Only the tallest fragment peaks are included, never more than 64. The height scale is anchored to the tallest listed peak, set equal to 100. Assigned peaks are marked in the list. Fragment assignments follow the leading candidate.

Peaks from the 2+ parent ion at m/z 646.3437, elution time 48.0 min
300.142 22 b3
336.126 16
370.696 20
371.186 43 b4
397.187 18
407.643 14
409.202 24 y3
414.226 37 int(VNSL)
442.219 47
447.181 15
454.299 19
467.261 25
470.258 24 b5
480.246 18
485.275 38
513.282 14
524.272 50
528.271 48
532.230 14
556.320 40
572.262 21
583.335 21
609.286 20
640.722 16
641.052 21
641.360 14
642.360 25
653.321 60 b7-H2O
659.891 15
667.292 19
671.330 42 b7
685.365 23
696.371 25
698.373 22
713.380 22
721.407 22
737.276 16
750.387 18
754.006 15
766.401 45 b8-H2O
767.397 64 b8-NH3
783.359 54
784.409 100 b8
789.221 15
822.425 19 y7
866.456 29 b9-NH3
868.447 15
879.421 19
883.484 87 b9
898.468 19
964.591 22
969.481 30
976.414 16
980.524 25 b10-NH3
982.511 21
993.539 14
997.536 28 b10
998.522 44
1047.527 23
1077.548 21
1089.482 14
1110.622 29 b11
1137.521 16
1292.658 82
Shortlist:
#1 VEAAVNSLVNLY (0.99)
Modified residues: none
Precursor mass error: -7.1 ppm
Explained intensity: 37%
Cleavages seen: 8 of 11
Species: Homo sapiens
Observed mass: 1290.673 Da

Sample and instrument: The sample analysed here came from Homo sapiens. Conditions of this sample: material: pleural effusion cells; clinical group: epithelioid malignant pleural mesothelioma; extract: HLA class I peptides (W6/32 immunoprecipitation). Undigested sample; no protease applied. Acquisition was done on Bruker Daltonics timsTOF series.